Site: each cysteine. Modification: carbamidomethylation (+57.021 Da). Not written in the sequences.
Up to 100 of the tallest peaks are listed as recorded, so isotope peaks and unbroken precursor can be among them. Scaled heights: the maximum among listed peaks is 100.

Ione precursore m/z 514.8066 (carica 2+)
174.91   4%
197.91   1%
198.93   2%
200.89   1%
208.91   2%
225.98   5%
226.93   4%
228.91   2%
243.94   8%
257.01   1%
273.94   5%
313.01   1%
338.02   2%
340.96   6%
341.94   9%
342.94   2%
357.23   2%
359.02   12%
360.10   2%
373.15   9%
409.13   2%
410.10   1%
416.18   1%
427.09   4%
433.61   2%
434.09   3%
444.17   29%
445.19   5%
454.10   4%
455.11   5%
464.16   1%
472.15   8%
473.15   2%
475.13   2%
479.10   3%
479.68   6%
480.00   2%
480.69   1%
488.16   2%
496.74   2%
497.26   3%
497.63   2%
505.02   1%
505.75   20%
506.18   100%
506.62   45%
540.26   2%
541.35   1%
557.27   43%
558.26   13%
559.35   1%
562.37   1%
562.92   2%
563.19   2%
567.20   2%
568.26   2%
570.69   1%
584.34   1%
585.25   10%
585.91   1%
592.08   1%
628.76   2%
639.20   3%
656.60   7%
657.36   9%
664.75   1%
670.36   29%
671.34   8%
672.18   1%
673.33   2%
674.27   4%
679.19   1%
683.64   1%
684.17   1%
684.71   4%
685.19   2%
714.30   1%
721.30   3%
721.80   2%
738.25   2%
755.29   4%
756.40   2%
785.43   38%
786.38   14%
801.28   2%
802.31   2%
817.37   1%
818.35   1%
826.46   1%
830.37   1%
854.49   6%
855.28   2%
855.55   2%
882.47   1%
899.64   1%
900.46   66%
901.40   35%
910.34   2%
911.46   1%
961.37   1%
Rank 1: KDDILAVVR (prob. 99%)
Modified residues: none
Chemical formula: C45H81N13O14
Calculated mass: 1027.6026 Da
Precursor error: -3.8 ppm
Share of listed intensity explained: 77%
Bonds covered: 8 of 8
Fragment assignments:
y(1): 174.91
b(2)-H2O: 225.98
b(2): 243.94
b(3)-H2O: 340.96
b(3)-NH3: 341.94
b(3): 359.02
b(3) iso1: 360.10
y(3): 373.15
y(4)-NH3: 427.09
y(4): 444.17
y(4) iso1: 445.19
b(4)-H2O: 454.10
b(4)-NH3: 455.11
b(4): 472.15
b(4) iso1: 473.15
p-H2O^2: 506.18
p-NH3^2: 506.62
y(5): 557.27
y(5) iso1: 558.26
b(5)-H2O: 567.20
b(5)-NH3: 568.26
b(5): 585.25
b(6)-NH3: 639.20
y(6): 670.36
y(6) iso1: 671.34
b(7): 755.29
b(7) iso1: 756.40
y(7): 785.43
y(7) iso1: 786.38
b(8): 854.49
y(8): 900.46
y(8) iso1: 901.40

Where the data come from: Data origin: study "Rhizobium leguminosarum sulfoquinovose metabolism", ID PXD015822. Species: Rhizobium cf. leguminosarum. The study examines how Rhizobium leguminosarum metabolises sulfoquinovose by comparing whole-cell proteomes of cultures grown with and without sulfoquinovose. Five biological replicates per growth condition were analysed by label-free quantification. Sample details: material: whole cell lysate; treatment: sulfoquinovose. Proteolysis was carried out with trypsin. The peptide ions were fragmented by CID; the mass spectrometer was LTQ Orbitrap Elite. Fragment tolerance: 0.5 m/z.